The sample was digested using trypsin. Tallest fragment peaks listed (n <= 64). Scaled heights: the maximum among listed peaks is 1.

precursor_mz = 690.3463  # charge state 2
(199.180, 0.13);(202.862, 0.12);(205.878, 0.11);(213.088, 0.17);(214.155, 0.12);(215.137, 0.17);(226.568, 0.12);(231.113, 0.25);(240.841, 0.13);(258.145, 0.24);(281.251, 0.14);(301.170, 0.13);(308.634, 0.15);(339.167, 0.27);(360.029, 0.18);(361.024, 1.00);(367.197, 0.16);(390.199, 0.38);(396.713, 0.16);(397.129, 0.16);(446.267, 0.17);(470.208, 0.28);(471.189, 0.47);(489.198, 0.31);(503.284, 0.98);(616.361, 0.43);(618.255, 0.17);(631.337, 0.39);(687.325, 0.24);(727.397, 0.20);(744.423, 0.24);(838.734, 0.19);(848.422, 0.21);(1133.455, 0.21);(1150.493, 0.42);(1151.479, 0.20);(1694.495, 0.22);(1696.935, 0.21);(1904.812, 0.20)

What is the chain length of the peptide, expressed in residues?
Peptide length = 11 residues.

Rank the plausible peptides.
[Gln->pyro-Glu]-QFETFQILNEK
How sure: very high
Close rivals: none

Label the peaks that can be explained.
503.284 is y4, 471.189 is b4-H2O, 616.361 is y5, 390.199 is y3, 489.198 is b4, 231.113 is a2, 744.423 is y6, 258.145 is y2-H2O, 727.397 is y6-NH3, 618.255 is b5-H2O

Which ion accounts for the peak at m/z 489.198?
m/z 489.198 corresponds to b4, i.e. the first 4 residues (QFET), charge 1+.